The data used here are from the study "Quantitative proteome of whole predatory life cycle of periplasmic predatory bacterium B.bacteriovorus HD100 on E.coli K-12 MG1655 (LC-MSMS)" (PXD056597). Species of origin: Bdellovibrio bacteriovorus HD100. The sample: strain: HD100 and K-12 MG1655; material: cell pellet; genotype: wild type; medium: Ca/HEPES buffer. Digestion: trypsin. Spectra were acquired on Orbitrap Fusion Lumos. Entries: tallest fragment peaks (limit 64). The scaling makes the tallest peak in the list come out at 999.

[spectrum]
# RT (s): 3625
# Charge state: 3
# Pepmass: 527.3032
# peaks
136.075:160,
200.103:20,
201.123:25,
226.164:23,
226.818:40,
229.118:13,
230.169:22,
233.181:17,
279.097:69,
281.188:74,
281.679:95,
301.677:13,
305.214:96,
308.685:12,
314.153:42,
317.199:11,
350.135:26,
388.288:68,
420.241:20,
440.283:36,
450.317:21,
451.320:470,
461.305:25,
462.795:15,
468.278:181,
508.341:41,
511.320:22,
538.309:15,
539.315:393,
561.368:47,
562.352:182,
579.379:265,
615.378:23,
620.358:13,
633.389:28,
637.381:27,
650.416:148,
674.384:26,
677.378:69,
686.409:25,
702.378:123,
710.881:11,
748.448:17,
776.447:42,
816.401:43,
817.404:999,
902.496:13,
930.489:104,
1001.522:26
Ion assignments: 451.320 [y1 +K[TMTpro]], 226.164 [y1 2+], 579.379 [y2 +Q], 650.416 [y3 +A], 468.278 [b1 +[TMTpro]-Y], 539.315 [b2 +A], 702.378 [b3 +Y], 817.404 [b4 +D], 930.489 [b5 +L], 1001.522 [b6 +A], 561.368 [y2-H2O], 562.352 [y2-NH3], 281.679 [y2-NH3 2+], 633.389 [y3-NH3], 317.199 [y3-NH3 2+], 440.283 [a1], 511.320 [a2], 674.384 [a3], 902.496 [a5], 200.103 [int AQ], 201.123 [int DL-CO], 229.118 [int DL], 279.097 [int YD], 350.135 [int AYD], 136.075 [imm Y], 305.214 [cleaved tag]
Match: [TMTpro]-YAYDLAQK[TMTpro] [99%]
Theoretical neutral mass: 1578.8903 Da; Precursor error: -1.6 ppm; Explained intensity: 84%; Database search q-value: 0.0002; Taxon: Bdellovibrio bacteriovorus; Order not fixed by the main ion series: none
Further peaks fit a co-eluting peptide: [TMTpro]-DISGVYK[TMTpro]VEGK[TMTpro] [z=4] - 508.341 [y2], 620.358 [b3], 637.381 [y3], 677.378 [b4], 776.447 [b5]